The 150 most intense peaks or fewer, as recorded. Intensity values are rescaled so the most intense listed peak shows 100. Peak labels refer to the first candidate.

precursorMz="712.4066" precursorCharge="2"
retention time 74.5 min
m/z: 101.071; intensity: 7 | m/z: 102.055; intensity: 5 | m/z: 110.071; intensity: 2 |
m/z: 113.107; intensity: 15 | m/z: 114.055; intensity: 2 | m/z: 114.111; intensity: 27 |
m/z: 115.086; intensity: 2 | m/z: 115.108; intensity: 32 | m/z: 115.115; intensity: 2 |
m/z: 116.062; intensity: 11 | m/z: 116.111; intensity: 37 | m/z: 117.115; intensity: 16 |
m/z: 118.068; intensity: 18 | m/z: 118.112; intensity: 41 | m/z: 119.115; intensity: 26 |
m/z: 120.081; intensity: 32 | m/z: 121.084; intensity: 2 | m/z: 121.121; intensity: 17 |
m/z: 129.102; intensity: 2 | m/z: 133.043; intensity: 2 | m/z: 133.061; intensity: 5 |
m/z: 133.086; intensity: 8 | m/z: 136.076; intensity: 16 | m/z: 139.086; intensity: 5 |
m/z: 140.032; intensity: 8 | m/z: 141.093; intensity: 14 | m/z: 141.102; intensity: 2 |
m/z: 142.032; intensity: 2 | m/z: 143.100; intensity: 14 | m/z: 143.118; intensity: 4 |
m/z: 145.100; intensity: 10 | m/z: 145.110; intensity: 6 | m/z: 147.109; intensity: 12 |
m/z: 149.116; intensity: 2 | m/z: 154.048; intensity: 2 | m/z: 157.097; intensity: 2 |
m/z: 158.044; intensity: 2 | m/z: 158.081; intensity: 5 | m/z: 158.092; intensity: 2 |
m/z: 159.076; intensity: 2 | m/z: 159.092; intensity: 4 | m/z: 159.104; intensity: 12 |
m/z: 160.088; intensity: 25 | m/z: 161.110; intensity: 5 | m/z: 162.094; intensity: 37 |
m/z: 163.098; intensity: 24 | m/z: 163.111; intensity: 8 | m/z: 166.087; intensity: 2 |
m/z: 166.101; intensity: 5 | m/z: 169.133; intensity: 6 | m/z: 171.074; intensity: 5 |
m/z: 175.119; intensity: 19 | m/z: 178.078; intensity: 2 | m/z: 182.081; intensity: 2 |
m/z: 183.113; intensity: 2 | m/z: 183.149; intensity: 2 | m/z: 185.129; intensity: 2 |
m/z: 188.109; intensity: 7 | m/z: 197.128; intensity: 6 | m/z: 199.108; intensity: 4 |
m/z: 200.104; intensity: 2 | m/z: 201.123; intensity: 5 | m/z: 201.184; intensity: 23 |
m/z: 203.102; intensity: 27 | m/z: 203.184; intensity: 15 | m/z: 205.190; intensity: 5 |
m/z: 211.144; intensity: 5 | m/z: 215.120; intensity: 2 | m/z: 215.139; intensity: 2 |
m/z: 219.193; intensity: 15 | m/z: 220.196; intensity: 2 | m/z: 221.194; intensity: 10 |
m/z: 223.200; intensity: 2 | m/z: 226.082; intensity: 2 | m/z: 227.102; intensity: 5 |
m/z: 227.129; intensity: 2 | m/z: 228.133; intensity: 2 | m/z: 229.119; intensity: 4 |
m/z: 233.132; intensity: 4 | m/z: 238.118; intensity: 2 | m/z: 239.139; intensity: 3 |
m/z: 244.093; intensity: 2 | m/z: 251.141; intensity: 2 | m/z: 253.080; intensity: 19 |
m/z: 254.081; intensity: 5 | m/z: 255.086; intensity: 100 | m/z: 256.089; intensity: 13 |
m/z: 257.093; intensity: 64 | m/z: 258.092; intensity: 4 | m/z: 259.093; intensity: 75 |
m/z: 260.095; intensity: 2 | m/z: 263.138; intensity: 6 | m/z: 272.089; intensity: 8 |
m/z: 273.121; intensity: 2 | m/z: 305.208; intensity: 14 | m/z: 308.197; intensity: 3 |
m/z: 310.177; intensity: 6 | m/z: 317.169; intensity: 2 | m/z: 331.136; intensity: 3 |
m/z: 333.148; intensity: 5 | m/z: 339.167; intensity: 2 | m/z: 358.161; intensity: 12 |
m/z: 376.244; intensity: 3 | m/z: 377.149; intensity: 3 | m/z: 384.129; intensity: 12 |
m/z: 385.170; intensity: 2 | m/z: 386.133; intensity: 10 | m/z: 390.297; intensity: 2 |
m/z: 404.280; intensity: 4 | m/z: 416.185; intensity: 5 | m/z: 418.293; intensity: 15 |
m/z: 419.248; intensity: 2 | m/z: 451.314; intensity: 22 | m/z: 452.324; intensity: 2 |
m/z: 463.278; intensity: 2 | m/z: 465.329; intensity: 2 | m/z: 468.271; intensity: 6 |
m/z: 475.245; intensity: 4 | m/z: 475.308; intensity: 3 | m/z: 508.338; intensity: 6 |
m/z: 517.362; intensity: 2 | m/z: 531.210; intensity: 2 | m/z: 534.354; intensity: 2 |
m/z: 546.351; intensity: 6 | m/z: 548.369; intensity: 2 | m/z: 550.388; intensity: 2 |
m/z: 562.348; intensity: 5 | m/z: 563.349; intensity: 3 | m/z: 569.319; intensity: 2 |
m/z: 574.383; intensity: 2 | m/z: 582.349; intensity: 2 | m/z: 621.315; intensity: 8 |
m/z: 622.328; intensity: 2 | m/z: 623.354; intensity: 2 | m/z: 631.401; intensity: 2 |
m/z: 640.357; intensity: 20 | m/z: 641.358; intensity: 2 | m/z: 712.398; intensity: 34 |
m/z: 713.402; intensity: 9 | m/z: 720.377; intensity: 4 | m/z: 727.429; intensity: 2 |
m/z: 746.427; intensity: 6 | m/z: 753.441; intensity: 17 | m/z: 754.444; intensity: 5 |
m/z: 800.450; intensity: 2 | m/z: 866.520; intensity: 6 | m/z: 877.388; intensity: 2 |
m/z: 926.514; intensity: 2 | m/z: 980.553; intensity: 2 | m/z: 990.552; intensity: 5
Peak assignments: imm(Q) (101.071) | reporter (113.107) | reporter (114.111) | reporter (115.108) | reporter (115.115) | reporter (116.111) | reporter (117.115) | reporter (118.112) | reporter (119.115) | reporter (121.121) | imm(Y) (136.076) | y2 (203.102) | whole tag (305.208) | b1 (468.271) | b2 (569.319) | b3 (640.357) | b3 isotope (641.358) | p++ (712.398) | b4 (753.441) | b4 isotope (754.444) | b5 (866.520) | b6 (980.553)
Sequence: (+304.21)-YTAILNQIPS
Match confidence: low, 55%
Next best: something else (low, 45%)
Precursor neutral mass: 1422.799 Da

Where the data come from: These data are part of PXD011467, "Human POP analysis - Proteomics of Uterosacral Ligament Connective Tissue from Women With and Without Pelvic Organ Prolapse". Origin (species): Homo sapiens. The study looks for proteins that differ in uterosacral ligament connective tissue between women with pelvic organ prolapse and control women. Tissue from four prolapse patients and four controls was labelled with iTRAQ, and the labelled samples were pooled and analysed together; candidates were checked by western blot. Experimental condition: material: uterosacral ligament connective tissue. Peptides were produced with trypsin as the protease. Instrument of acquisition: Q Exactive.